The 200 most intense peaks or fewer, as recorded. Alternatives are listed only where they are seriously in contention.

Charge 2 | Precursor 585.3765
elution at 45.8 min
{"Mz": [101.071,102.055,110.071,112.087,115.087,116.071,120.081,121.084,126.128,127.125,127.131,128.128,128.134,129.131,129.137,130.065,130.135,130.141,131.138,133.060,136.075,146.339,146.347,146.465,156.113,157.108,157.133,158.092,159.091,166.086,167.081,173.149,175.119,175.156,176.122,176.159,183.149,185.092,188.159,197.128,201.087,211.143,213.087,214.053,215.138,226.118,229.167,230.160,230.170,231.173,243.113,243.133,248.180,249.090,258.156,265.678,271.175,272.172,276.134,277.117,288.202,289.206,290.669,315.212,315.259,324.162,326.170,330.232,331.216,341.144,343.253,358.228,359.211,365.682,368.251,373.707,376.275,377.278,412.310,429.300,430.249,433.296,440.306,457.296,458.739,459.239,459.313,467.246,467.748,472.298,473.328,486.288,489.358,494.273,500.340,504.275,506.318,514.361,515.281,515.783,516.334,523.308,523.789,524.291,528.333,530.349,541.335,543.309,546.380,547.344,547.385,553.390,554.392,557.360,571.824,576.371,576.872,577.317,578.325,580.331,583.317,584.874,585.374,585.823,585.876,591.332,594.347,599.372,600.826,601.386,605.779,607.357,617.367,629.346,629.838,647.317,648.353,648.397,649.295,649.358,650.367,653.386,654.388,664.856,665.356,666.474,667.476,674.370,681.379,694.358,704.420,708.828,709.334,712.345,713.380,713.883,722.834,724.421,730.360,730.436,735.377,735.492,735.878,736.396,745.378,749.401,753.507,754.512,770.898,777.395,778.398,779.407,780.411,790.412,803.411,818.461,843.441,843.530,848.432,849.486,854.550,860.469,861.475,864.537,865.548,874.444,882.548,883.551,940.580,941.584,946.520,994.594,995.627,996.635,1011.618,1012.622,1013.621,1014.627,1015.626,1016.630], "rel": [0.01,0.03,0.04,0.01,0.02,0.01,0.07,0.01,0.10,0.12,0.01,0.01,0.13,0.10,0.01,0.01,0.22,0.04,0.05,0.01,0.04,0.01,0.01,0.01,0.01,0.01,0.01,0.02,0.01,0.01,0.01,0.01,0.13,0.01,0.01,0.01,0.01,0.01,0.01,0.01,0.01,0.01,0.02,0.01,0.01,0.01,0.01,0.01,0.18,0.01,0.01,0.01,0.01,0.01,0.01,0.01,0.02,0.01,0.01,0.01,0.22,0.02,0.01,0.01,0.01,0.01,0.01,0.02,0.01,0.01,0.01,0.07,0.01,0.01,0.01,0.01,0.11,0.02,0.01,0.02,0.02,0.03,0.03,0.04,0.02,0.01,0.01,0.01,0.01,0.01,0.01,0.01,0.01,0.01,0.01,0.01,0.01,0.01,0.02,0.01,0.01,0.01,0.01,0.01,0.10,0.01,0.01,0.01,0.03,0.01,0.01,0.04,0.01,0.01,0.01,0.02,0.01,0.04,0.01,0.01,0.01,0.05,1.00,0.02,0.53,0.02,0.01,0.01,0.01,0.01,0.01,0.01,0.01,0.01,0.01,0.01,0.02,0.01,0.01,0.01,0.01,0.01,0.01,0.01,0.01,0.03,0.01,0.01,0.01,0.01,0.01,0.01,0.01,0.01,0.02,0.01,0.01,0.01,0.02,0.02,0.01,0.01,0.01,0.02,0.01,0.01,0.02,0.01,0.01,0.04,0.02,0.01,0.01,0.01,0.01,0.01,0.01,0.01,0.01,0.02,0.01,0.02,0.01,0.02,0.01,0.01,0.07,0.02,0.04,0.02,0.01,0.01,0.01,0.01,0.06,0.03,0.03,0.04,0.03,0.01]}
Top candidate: (tmt)-PIILSELR, probability 99%
Formula: C51[13C]4H97N12[15N]O14
Calculated monoisotopic mass: 1168.7382 Da
Precursor error: +0.2 ppm
Explained intensity: 61%
Protein match: Uncharacterized protein (DQK91_01790, A0A6P1ZQ90)
Taxon: Oceanidesulfovibrio marinus
Stretches of unproven order: none
Explained peaks: 175.12 -> y1, 288.20 -> y2, 504.28 -> y4, 843.53 -> y7, 440.31 -> b2, 553.39 -> b3, 666.47 -> b4, 753.51 -> b5, 882.55 -> b6, 995.63 -> b7, 157.11 -> y1-H2O, 158.09 -> y1-NH3, 271.18 -> y2-NH3, 735.49 -> b5-H2O, 864.54 -> b6-H2O, 412.31 -> a2, 854.55 -> a6, 576.37 -> parent-H2O²⁺, 585.37 -> parent²⁺, 102.06 -> Imm-E, 112.09 -> Imm-R-NH3, 230.17 -> intact tag, 126.13 -> reporter ion, 127.13 -> reporter ion, 127.13 -> reporter ion, 128.13 -> reporter ion, 128.13 -> reporter ion, 129.13 -> reporter ion, 129.14 -> reporter ion, 130.14 -> reporter ion, 130.14 -> reporter ion, 131.14 -> reporter ion, 176.12 -> y1 M+1, 231.17 -> intact tag M+1, 289.21 -> y2 M+1, 554.39 -> b3 M+1, 576.87 -> parent-H2O²⁺ M+1, 585.88 -> parent²⁺ M+1, 667.48 -> b4 M+1, 754.51 -> b5 M+1, 865.55 -> b6-H2O M+1, 883.55 -> b6 M+1, 996.64 -> b7 M+1

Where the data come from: The sample under study is from Oceanidesulfovibrio marinus. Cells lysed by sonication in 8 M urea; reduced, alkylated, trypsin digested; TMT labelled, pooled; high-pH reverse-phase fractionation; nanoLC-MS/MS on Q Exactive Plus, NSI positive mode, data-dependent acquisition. Sample details: run type: fraction series; strain: CS1; material: cells. Proteolysis was carried out with trypsin. Acquisition: HCD on Q Exactive Plus.